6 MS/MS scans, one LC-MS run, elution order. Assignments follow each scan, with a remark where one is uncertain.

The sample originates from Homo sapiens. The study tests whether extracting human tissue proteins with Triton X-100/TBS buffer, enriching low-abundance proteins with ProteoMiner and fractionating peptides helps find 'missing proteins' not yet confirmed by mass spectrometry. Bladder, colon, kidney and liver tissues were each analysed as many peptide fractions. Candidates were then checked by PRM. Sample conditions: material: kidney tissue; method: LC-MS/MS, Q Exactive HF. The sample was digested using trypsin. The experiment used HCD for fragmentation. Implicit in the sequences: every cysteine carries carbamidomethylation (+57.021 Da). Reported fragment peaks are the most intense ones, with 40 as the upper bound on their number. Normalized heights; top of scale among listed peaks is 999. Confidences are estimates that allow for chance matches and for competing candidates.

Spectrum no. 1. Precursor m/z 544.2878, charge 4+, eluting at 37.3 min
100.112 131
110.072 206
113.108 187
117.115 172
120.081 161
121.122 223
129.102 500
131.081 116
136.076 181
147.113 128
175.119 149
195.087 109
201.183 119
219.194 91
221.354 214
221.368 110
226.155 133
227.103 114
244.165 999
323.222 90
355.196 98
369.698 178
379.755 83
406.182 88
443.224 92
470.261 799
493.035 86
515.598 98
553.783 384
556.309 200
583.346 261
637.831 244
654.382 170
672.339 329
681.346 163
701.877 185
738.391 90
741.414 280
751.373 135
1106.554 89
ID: KNEALPSAHGTPASASALPEPK picked at isotope +1 [high, 90%]
Matched intensity: 66%
Source protein: Bromodomain-containing protein 1 (BRD1, O95696)
Peak annotations: y1 = 147.11, y2 = 244.17, y4 = 470.26, y5 = 583.35, y6 = 654.38, y7 = 741.41, b4 = 443.22, b5 = 556.31, b11 = 1106.55, b11 2+ = 553.78, b13 2+ = 637.83, b14 2+ = 681.35, y1-H2O = 129.10, y2-H2O = 226.16, y3-H2O = 355.20, b14-H2O 2+ = 672.34, b16-H2O 2+ = 751.37, internal-HG = 195.09, internal-PE = 227.10, H immonium = 110.07

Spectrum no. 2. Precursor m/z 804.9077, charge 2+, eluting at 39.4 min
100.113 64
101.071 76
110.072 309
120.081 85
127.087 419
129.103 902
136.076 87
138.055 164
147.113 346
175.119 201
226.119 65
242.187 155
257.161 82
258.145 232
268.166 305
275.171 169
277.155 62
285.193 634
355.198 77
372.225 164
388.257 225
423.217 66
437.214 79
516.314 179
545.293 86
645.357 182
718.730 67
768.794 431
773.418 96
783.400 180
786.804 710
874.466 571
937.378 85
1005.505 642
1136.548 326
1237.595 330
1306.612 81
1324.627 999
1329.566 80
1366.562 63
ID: (carb)-IKSTMMTQEQIQK [very high, 98%]
Matched intensity: 66%
Source protein: Unconventional myosin-VI (MYO6, Q9UM54)
Peak annotations: y1 = 147.11, y2 = 275.17, y3 = 388.26, y4 = 516.31, y5 = 645.36, y6 = 773.42, y7 = 874.47, y8 = 1005.51, y9 = 1136.55, y10 = 1237.60, y11 = 1324.63, b2 = 285.19, b3 = 372.23, y2-H2O = 257.16, y2-NH3 = 258.15, y11-H2O = 1306.61, b2-NH3 = 268.17, b3-NH3 = 355.20, a1 = 129.10, Q immonium = 101.07

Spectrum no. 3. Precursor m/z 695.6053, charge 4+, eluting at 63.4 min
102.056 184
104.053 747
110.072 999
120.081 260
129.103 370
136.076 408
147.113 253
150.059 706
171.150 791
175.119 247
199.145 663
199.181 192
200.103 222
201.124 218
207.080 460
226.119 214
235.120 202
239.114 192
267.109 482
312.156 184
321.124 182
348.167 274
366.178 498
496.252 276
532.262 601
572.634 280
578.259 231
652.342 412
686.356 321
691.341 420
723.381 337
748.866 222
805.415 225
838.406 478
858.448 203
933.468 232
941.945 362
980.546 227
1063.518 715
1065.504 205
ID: HEVPDILEVHLPHAQPQDAGVYSAR picked at isotope +1 [high, 90%]
Matched intensity: 59%
Source protein: Angiopoietin-1 receptor (TEK, Q02763)
Peak annotations: y1 = 175.12, y4 = 496.25, y6 = 652.34, y7 = 723.38, y8 = 838.41, y10 = 1063.52, y10 2+ = 532.26, y14 2+ = 748.87, y15 2+ = 805.42, b2 = 267.11, b3 = 366.18, b5 = 578.26, b6 = 691.34, b8 = 933.47, b15 2+ = 858.45, b15 3+ = 572.63, b3-H2O = 348.17, a2 = 239.11, internal-AQ = 200.10, internal-QP = 226.12, internal-PH = 235.12, internal-VPD = 312.16, E immonium = 102.06, H immonium = 110.07, Y immonium = 136.08

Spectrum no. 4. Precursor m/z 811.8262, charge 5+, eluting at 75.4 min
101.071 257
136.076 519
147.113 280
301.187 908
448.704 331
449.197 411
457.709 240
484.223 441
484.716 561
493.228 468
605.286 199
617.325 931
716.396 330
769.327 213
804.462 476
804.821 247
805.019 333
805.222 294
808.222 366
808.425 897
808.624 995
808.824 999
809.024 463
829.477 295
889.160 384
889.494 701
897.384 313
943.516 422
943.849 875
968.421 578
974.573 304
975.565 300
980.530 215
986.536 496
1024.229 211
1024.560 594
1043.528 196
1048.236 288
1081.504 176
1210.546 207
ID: QGTFHSQQALEYGTKLVGGTTPGKGGQ(deam)THLGLPVFNTVK [very low, 35%]; alternatively Q(deam)GTFHSQQALEYGTKLVGGTTPGKGGQTHLGLPVFNTVK [very low, 10%]; alternatively QGTFHSQQALEYGTKLVGGTTPGKGGQTHLGLPVFNTVK picked at isotope +1 [very low, 5%]
Peak annotations (first sequence): y1 = 147.11, y7 = 804.46, y9 = 974.57, y27 3+ = 889.16, y28 3+ = 943.52, y29 3+ = 986.54, y30 3+ = 1024.23, b8 2+ = 457.71, b9 2+ = 493.23, b7-NH3 = 769.33, b8-NH3 = 897.38, b8-H2O 2+ = 448.70, b8-NH3 2+ = 449.20, b9-NH3 = 968.42, b9-H2O 2+ = 484.22, b9-NH3 2+ = 484.72, b10-NH3 = 1081.50, b11-NH3 = 1210.55, b11-H2O 2+ = 605.29, b20-H2O 2+ = 1043.53, a1 = 101.07, precursor-H2O 5+ = 808.22, precursor-NH3 5+ = 808.43, Y immonium = 136.08, precursor-NH3 5+ 13C = 808.62, precursor-NH3 5+ 13C2 = 808.82, precursor-NH3 5+ 13C3 = 809.02, y27 3+ 13C = 889.49, y28 3+ 13C = 943.85, y30 3+ 13C = 1024.56

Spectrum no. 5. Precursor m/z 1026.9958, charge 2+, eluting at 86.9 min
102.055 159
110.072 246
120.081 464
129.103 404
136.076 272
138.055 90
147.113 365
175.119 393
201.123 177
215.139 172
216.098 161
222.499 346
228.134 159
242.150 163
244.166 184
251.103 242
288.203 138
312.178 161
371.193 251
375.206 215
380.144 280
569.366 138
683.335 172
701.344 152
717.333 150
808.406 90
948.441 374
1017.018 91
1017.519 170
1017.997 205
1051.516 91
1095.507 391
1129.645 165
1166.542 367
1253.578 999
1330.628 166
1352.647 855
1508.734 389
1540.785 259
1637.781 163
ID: LSNTQ(deam)GVVSAFSTMMSVHR [high, 90%]; alternatively LSN(deam)TQGVVSAFSTMMSVHR [very low, 10%]
Matched intensity: 54%
Source protein: ATP synthase peripheral stalk subunit OSCP, mitochondrial (ATP5PO, P48047)
Peak annotations (first sequence): y1 = 175.12, y2 = 312.18, y8 = 948.44, y9 = 1095.51, y10 = 1166.54, y11 = 1253.58, y12 = 1352.65, y14 = 1508.73, y15 = 1637.78, b2 = 201.12, b7 = 701.34, b7-H2O = 683.34, precursor-H2O 2+ = 1018.00, internal-NT = 216.10, H immonium = 110.07, F immonium = 120.08

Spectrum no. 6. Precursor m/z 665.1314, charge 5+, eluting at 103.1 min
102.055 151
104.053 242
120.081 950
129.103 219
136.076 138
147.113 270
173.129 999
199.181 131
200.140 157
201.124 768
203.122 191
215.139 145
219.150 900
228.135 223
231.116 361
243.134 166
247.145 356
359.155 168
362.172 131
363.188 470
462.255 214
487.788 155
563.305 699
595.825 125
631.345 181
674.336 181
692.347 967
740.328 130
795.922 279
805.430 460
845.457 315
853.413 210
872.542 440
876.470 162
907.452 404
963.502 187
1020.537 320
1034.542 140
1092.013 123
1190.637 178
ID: VFDSGVMVIELQSHKEEEMVASALETVSEK [high, 90%]
Matched intensity: 73%
Source protein: Vacuolar protein-sorting-associated protein 36 (VPS36, Q86VN1)
Peak annotations: y1 = 147.11, y3 = 363.19, y4 = 462.26, y5 = 563.31, y6 = 692.35, y7 = 805.43, y8 = 876.47, y9 = 963.50, y10 = 1034.54, b2 = 247.15, b3 = 362.17, y1-H2O = 129.10, y6-H2O = 674.34, a2 = 219.15, internal-TV-CO = 173.13, internal-TV = 201.12, internal-VM-CO = 203.12, internal-IE-CO = 215.14, internal-VM = 231.12, internal-IE = 243.13, internal-DSGV = 359.16, E immonium = 102.06, M immonium = 104.05, F immonium = 120.08